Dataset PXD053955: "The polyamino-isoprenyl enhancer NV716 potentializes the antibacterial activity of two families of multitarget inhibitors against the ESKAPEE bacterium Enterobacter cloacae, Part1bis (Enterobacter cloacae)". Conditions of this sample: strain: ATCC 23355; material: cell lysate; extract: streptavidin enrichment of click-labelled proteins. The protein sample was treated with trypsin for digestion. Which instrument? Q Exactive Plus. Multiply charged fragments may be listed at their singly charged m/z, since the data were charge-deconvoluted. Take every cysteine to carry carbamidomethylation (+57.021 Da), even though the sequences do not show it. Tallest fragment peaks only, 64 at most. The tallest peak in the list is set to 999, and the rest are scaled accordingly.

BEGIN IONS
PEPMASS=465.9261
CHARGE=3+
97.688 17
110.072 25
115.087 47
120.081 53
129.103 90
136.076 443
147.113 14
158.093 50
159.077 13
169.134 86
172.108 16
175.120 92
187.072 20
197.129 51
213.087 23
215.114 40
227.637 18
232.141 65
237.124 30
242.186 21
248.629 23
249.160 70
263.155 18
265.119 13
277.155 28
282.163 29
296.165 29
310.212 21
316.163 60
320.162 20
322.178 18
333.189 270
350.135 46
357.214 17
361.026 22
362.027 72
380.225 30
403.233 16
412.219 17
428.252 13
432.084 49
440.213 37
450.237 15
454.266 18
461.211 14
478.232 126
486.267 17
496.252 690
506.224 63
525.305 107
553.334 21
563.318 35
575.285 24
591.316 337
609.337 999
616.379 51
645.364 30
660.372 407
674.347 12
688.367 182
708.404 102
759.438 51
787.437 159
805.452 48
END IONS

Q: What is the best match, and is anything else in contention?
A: LKDAYPVLYTGR
Confidence in the match: secure, 99%

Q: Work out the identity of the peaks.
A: 136.076 (Imm-Y); 158.093 (y1-17); 159.077 (int(TG)); 169.134 (int(PV-28)); 175.120 (y1); 187.072 (int(DA)); 197.129 (int(PV)); 215.114 (y2-17); 232.141 (y2); 237.124 (int(YT-28)); 242.186 (b2); 248.629 (y4(2+)); 249.160 (int(LY-28)); 265.119 (int(YT)); 277.155 (int(LY)); 296.165 (b5(2+)); 310.212 (int(PVL)); 316.163 (y3-17); 333.189 (y3); 350.135 (int(DAY)); 357.214 (b3); 403.233 (y7(2+)); 428.252 (b4); 478.232 (int(KDAY)); 496.252 (y4); 563.318 (a5); 591.316 (b5); 609.337 (y5); 660.372 (a6); 688.367 (b6); 708.404 (y6); 759.438 (a7); 787.437 (b7); 805.452 (y7)